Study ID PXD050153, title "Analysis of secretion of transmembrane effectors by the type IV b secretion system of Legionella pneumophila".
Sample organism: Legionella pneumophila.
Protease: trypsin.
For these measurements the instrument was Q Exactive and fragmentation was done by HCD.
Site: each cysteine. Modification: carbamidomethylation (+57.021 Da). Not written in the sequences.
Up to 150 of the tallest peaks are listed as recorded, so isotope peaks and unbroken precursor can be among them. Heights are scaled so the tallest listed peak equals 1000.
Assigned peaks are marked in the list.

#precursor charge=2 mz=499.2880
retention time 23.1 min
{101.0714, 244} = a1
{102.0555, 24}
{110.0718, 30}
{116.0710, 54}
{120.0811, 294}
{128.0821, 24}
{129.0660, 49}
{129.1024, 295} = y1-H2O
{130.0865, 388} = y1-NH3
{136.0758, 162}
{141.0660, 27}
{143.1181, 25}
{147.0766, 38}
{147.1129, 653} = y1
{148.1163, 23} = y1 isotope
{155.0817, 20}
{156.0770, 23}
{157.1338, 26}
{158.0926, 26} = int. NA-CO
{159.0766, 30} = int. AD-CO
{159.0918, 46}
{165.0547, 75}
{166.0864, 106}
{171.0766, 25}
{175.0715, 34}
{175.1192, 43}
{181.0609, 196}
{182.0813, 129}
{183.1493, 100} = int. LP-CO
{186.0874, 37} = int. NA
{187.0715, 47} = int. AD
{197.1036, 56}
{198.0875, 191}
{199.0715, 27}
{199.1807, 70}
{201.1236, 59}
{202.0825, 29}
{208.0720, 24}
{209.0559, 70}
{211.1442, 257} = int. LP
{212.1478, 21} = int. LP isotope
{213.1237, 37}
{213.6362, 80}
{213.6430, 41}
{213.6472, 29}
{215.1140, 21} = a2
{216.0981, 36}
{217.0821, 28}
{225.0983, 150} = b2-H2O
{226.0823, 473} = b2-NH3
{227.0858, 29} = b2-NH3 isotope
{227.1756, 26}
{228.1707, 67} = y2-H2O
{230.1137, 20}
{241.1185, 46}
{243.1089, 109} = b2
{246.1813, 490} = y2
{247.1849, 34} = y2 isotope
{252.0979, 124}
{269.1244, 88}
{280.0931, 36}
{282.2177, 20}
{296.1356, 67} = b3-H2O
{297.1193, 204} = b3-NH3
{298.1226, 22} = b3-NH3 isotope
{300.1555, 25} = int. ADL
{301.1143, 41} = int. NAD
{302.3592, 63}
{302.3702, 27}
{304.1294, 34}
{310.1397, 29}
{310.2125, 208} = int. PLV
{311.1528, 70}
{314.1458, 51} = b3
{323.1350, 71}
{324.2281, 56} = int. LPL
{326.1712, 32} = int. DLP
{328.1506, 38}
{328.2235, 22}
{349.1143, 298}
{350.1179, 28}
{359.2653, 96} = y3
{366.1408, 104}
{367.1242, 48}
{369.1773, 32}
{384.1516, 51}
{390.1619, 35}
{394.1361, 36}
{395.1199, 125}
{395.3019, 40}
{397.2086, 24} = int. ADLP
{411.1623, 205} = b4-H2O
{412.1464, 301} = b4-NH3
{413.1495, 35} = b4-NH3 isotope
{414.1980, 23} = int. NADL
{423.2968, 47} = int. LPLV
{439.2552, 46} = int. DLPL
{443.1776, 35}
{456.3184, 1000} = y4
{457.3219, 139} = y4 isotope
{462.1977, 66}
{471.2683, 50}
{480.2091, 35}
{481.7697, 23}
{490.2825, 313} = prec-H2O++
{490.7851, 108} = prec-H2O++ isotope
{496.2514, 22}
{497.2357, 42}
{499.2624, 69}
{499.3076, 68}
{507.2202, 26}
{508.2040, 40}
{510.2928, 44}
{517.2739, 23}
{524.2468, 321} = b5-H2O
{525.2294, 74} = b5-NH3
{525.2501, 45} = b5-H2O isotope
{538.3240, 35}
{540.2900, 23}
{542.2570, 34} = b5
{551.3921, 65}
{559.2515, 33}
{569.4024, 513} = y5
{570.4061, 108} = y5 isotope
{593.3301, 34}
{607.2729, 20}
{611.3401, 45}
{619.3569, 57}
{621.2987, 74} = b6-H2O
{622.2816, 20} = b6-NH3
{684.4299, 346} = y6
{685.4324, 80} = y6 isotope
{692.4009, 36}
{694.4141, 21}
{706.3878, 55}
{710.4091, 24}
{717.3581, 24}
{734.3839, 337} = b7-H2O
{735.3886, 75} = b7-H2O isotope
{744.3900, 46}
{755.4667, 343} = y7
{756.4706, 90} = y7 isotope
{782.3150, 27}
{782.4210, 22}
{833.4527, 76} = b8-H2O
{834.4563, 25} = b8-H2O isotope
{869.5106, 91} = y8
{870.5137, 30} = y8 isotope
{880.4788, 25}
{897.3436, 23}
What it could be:
* QNADLPLVK: 99%
Molecular formula: C44H76N12O14; Calculated mass: 996.5604 Da; Precursor error: +1.1 ppm; Intensity explained: 65%; Cleavages seen: 8 of 8; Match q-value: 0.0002; Measured neutral mass: 996.561 Da; Peptide ends: one end was not made by the enzyme; Residues the ladder does not order: none